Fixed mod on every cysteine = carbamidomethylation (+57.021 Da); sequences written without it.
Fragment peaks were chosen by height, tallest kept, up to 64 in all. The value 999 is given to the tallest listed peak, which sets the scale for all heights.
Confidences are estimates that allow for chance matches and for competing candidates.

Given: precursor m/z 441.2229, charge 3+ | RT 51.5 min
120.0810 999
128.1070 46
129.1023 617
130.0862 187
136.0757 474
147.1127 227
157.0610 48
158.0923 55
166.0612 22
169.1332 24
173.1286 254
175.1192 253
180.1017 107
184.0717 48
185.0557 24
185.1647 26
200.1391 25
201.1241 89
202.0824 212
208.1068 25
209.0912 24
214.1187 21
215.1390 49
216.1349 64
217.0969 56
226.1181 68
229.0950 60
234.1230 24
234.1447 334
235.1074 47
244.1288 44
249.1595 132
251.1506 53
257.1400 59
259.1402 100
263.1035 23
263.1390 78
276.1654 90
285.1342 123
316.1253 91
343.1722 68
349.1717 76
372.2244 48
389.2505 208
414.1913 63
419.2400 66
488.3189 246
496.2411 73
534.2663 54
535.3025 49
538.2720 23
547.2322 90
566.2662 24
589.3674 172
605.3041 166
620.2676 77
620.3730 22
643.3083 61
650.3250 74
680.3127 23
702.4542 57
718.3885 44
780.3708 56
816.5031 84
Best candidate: ISNNIHFFN(deam)SK [high]
PTMs: deamidation on N9; Chemical formula: C60H88N16O18; Calculated monoisotopic mass: 1320.6463 Da; Mass error: +0.5 ppm; Bonds covered: 7 of 10; Protein match: Pyruvate, phosphate dikinase (TDE_0844, Q73PF5); Location: 3-13; Observed mass: 1320.647 Da
Matched peaks: 120.0810 is F immonium, 129.1023 is y1-H2O, 234.1447 is y2, 173.1286 is a2, 147.1127 is y1, 130.0862 is y1-NH3, 316.1253 is internal SNN, 547.2322 is internal HFFN(deam), 201.1241 is b2, 349.1717 is y3, 496.2411 is y4, 216.1349 is y2-H2O, 643.3083 is y5, 780.3708 is y6

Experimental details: The sample was prepared from Treponema denticola ATCC 35405. Sample details: strain: ATCC 35405. The peptides come from proteins digested with trypsin. Which instrument? Q Exactive.